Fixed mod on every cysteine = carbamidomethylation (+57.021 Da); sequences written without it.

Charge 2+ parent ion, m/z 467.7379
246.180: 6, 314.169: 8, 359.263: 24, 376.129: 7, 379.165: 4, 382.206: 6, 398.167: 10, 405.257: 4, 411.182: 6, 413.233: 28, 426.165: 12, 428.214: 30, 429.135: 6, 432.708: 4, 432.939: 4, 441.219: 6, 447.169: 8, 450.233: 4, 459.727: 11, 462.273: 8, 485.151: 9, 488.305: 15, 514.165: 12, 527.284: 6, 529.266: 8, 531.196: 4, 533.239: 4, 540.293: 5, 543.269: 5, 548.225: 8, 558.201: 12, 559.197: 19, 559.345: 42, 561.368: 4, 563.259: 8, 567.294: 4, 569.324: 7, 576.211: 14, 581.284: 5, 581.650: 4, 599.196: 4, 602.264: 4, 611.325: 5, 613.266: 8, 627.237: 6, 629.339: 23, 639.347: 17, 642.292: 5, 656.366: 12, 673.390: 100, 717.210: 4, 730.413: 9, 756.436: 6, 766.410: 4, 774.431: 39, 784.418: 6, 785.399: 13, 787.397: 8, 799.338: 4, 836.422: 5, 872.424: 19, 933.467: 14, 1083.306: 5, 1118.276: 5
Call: CTNAELVK (confidence 0.99)
Modifications: only the fixed ones
Calculated mass: 933.4590 Da
Error: +2.4 ppm
Share of listed intensity explained: 45%
Cleavages seen: 6 of 7
Explained peaks:
mz,ion
246.180,y2
314.169,AEL internal
359.263,y3
376.129,b3
428.214,NAEL internal
447.169,b4
488.305,y4
558.201,b5-18
559.345,y5
576.211,b5
656.366,y6-17
673.390,y6
756.436,y7-18
774.431,y7

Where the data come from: The specimen is from Homo sapiens. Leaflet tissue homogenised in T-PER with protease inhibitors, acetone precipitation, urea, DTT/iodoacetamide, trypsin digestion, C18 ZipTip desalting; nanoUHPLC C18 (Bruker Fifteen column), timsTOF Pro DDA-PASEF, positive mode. Digestion was done with trypsin.